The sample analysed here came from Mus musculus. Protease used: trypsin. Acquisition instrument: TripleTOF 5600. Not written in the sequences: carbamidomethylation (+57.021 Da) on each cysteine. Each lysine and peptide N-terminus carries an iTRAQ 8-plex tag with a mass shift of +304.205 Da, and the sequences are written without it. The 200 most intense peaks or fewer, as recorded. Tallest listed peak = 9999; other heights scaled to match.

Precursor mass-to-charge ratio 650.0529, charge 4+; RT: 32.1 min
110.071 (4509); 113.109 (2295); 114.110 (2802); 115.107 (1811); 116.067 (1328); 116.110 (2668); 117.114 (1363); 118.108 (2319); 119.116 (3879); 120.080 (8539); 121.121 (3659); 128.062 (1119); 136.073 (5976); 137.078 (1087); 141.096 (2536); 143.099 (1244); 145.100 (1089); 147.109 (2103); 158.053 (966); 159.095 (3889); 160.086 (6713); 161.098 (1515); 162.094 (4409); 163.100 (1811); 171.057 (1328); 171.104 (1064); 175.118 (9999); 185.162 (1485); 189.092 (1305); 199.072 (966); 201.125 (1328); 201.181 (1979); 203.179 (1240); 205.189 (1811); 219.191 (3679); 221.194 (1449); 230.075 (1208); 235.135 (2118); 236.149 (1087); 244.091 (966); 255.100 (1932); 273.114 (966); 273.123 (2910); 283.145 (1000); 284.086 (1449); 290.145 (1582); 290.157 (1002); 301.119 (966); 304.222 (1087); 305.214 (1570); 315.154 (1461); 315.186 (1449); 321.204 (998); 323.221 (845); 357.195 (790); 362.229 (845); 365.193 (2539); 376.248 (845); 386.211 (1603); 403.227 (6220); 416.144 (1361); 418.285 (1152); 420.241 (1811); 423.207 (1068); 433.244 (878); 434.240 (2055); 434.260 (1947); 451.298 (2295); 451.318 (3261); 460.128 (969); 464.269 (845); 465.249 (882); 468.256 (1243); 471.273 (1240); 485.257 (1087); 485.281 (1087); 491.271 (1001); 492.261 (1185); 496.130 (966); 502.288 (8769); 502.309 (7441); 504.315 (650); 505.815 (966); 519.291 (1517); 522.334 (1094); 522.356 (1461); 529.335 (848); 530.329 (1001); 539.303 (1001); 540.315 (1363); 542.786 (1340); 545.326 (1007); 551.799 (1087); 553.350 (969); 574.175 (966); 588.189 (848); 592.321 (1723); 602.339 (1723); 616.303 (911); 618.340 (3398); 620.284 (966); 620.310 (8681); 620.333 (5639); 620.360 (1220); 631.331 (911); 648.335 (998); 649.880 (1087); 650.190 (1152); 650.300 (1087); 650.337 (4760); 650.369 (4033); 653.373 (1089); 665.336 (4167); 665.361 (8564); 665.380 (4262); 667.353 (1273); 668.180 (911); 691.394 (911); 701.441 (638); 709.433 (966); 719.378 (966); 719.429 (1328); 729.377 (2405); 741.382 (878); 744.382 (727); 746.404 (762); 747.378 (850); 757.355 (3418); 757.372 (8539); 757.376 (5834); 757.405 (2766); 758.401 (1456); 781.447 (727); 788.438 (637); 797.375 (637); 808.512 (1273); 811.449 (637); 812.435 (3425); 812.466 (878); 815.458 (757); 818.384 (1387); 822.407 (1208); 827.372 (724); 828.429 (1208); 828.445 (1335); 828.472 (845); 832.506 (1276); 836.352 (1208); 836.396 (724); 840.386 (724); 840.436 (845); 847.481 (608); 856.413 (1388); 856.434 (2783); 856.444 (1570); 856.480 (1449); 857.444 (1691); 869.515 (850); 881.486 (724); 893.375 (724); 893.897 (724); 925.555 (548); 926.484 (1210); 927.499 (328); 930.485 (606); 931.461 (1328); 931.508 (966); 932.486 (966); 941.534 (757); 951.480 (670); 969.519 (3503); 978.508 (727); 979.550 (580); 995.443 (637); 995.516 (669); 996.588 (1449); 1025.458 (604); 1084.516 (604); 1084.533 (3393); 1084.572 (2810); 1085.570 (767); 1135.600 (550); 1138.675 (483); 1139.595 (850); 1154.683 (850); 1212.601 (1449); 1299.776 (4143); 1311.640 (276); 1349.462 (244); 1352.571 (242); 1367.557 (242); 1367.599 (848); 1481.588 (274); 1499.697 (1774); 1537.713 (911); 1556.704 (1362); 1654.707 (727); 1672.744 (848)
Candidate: EGEHVIDQGDDGDNFYVIDR (99%)
Formula: C104[13C]7H165N30[15N]O41
Monoisotopic mass: 2596.1984 Da
Mass error: -6.1 ppm
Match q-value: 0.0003
Assignments:
- H immonium, 110.071
- reporter, 113.109
- reporter, 114.110
- reporter, 115.107
- reporter, 116.110
- reporter, 117.114
- reporter, 118.108
- reporter, 119.116
- reporter, 121.121
- Y immonium, 136.073
- Y immonium iso1, 137.078
- y1, 175.118
- y2-17, 273.123
- y2, 290.145
- cleaved tag, 305.214
- y3-17, 386.211
- y3, 403.227
- b1, 434.260
- y4-17, 485.281
- b2, 491.271
- y4, 502.288
- b7^2+, 542.786
- a3, 592.321
- b3, 620.310
- y5-17, 648.335
- y5, 665.361
- a4, 729.377
- b4, 757.376
- y6, 812.435
- b13-18^2+, 827.372
- a5, 828.445
- b5, 856.444
- b5 iso1, 857.444
- b14^2+, 893.375
- y7, 926.484
- a6, 941.534
- b6, 969.519
- b7, 1084.572
- b7 iso1, 1085.570
- b8, 1212.601
- y12-18, 1367.599
- b11, 1499.697
- b12, 1556.704
- b13-17, 1654.707